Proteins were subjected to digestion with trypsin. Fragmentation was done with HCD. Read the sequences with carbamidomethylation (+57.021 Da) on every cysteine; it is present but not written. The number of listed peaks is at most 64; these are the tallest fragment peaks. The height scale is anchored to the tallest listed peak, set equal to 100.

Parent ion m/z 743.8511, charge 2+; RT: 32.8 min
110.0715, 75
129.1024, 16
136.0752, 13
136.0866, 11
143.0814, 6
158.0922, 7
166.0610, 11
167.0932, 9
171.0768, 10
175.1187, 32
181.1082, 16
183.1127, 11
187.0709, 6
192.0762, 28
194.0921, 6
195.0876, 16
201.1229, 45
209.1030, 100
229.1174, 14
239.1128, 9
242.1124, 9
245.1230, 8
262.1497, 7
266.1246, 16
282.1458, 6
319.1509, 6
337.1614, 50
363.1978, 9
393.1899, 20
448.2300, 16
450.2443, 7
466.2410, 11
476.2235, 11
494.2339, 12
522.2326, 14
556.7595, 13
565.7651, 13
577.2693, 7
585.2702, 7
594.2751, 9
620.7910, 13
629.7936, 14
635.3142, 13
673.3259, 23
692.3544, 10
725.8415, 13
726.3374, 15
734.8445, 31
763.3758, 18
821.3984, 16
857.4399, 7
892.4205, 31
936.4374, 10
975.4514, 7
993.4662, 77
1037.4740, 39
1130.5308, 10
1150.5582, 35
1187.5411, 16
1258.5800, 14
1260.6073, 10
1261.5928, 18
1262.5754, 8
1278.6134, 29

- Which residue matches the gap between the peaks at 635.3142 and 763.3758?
  Gap of 128.0616 observed, consistent with residue mass 128.0586 for glutamine (Q).

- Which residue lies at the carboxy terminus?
  That is arginine (R).

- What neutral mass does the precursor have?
  Computed: 1485.688 Da. Method: (m/z − 1.00728) × 2.

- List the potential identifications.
  EVAGHTEQLQ(deam)MSR (firm, 99%)

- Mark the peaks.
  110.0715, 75 imm. H
129.1024, 16 none
136.0752, 13 none
136.0866, 11 none
143.0814, 6 none
158.0922, 7 y1-NH3
166.0610, 11 none
167.0932, 9 GH-CO internal
171.0768, 10 none
175.1187, 32 y1
181.1082, 16 none
183.1127, 11 none
187.0709, 6 none
192.0762, 28 none
194.0921, 6 none
195.0876, 16 GH internal
201.1229, 45 a2
209.1030, 100 none
229.1174, 14 b2
239.1128, 9 HT internal
242.1124, 9 none
245.1230, 8 y2-NH3
262.1497, 7 y2
266.1246, 16 AGH internal
282.1458, 6 b3-H2O
319.1509, 6 none
337.1614, 50 none
363.1978, 9 none
393.1899, 20 y3
448.2300, 16 none
450.2443, 7 none
466.2410, 11 a5
476.2235, 11 b5-H2O
494.2339, 12 b5
522.2326, 14 y4
556.7595, 13 y9-H2O^2
565.7651, 13 y9^2
577.2693, 7 b6-H2O
585.2702, 7 y10-H2O^2
594.2751, 9 y10^2
620.7910, 13 y11-H2O^2
629.7936, 14 y11^2
635.3142, 13 y5
673.3259, 23 none
692.3544, 10 none
725.8415, 13 none
726.3374, 15 none
734.8445, 31 prec-H2O^2
763.3758, 18 y6
821.3984, 16 none
857.4399, 7 none
892.4205, 31 y7
936.4374, 10 none
975.4514, 7 y8-H2O
993.4662, 77 y8
1037.4740, 39 none
1130.5308, 10 y9
1150.5582, 35 none
1187.5411, 16 y10
1258.5800, 14 y11
1260.6073, 10 none
1261.5928, 18 none
1262.5754, 8 none
1278.6134, 29 none

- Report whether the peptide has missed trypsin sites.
  No.

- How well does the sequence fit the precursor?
  Compared with the calculated m/z (743.8514), the error amounts to -0.4 ppm.